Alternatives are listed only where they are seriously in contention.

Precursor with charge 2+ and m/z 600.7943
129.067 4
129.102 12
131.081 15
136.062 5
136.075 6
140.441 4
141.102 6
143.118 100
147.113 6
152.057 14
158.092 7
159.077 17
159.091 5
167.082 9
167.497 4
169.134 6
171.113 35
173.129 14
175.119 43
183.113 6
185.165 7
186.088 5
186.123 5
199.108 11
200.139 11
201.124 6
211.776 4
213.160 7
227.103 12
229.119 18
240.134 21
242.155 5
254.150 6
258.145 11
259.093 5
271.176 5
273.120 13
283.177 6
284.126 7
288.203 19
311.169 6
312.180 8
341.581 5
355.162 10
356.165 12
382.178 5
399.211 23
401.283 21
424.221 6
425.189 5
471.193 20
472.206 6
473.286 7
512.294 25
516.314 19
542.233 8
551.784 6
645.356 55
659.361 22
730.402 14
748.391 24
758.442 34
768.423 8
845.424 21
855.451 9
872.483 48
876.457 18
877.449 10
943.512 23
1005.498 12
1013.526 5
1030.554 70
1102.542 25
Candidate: [-17.0265]-QMLDAFLSHR
Assignment confidence: 0.99
Modified residues: cyclisation to pyroglutamate on the N-terminus; Elemental formula: C53H81N15O15S; Calculated monoisotopic mass: 1199.5757 Da; Mass error: -1.4 ppm; Intensity explained: 19%; Bonds covered: 7 of 9; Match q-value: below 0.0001; From protein: DNA gyrase subunit A (gyrA, Q1LQH7); Location: 349-358; Protein's organism: Cupriavidus metallidurans; Measured neutral mass: 1199.574 Da; Order not fixed by the main ion series: Q1-L3
Annotation: 175.119 = y1; 512.294 = y4; 399.211 = y3; 659.361 = y5; 845.424 = y7; 471.193 = b4; 730.402 = y6; 356.165 = b3; 312.180 = y2; 542.233 = b5; 158.092 = y1-NH3; 382.178 = y3-NH3
Probably co-isolated: GISANIEDLLR/2 at m/z 600.83, with 171.113 = b2; 258.145 = b3; 288.203 = y2; 516.314 = y4; 645.356 = y5; 758.442 = y6; 872.483 = y7; 1030.554 = y9

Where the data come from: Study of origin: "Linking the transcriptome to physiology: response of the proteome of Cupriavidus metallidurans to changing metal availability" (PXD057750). Sampled organism(s): Cupriavidus metallidurans CH34. The sample: medium: Tris-buffered mineral salt medium with sodium gluconate. Digest: trypsin. The mass spectrometer used was Orbitrap Exploris 480, with HCD as the fragmentation method.